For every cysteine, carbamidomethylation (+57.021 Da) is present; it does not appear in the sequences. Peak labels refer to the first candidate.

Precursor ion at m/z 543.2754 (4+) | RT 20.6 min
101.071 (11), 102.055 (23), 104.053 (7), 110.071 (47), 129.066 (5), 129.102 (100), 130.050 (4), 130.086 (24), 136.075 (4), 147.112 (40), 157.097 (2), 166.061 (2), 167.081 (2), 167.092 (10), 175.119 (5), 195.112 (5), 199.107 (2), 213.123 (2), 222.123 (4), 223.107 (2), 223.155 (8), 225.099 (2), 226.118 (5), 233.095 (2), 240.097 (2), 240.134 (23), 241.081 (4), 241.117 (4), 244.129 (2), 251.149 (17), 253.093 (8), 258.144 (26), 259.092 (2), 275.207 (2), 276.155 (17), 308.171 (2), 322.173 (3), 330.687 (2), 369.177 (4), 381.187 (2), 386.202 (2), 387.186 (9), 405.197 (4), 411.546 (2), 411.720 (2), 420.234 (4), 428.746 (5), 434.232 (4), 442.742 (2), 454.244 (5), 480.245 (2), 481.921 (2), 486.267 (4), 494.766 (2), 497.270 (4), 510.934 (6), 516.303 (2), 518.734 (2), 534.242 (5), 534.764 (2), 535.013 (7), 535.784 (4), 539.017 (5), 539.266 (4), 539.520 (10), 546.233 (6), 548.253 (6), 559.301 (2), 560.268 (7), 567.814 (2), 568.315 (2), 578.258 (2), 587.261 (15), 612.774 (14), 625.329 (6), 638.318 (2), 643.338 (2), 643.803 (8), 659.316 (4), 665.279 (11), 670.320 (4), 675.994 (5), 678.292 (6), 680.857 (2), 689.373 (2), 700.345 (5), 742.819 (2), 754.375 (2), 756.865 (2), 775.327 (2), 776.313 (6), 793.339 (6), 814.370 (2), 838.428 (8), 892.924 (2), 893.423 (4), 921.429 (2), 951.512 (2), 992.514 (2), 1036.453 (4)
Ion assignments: 147.112 y1+ +K, 276.155 y2+ +E, 405.197 y3+ +E, 534.242 y4+ +E, 665.279 y5+ +M, 793.339 y6+ +Q, 921.429 y7+ +K, 1036.453 y8+ +D, 518.734 y8++, 587.261 y9++ +H, 643.803 y10++ +L, 700.345 y11++ +L, 892.924 y14++ +EQQ, 638.318 y15+++ +K, 258.144 b2+ +KE, 643.338 b5+ +KEQ, 322.173 b5++, 386.202 b6++ +Q, 442.742 b7++ +L, 567.814 b9++ +LH, 625.329 b10++ +D, 689.373 b11++ +K, 129.102 y1-H2O+, 130.086 y1-NH3+, 387.186 y3-H2O+, 775.327 y6-H2O+, 776.313 y6-NH3+, 578.258 y9-H2O++, 240.134 b2-H2O+, 241.117 b2-NH3+, 497.270 b4-H2O+, 754.375 b6-NH3+, 434.232 b7-NH3++, 559.301 b9-NH3++, 680.857 b11-NH3++, 539.017 precursor-NH3++++, 223.155 int(LH-CO), 225.099 int(HD-CO), 241.081 int(EE-H2O), 244.129 int(DK), 251.149 int(LH), 253.093 int(HD), 259.092 int(EE), 381.187 int(HDK), 101.071 imm. Q, 102.055 imm. E, 104.053 imm. M, 110.071 imm. H, 539.266 precursor-NH3++++ isotope, 568.315 b9++ isotope, 893.423 y14++ isotope
Best hit: KEKEQQLLHDKQMEEEK (near certain, 99%)
Mods: none; Calculated monoisotopic mass: 2169.0736 Da; Mass error: -0.5 ppm; Bonds covered: 14 of 16; Protein match: Arginine/serine-rich protein PNISR (PNISR, Q8TF01); Residues: 429-445; Neutral mass: 2169.072 Da; Order not shown by the fragments: K1-E2, E4-Q5

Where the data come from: Species of origin: Homo sapiens. Sample conditions: method: strong cation exchange fractionation; extract: strong cation exchange peptide fraction; fraction: SCX fraction X. For digestion, trypsin was used. The data were collected using HCD fragmentation.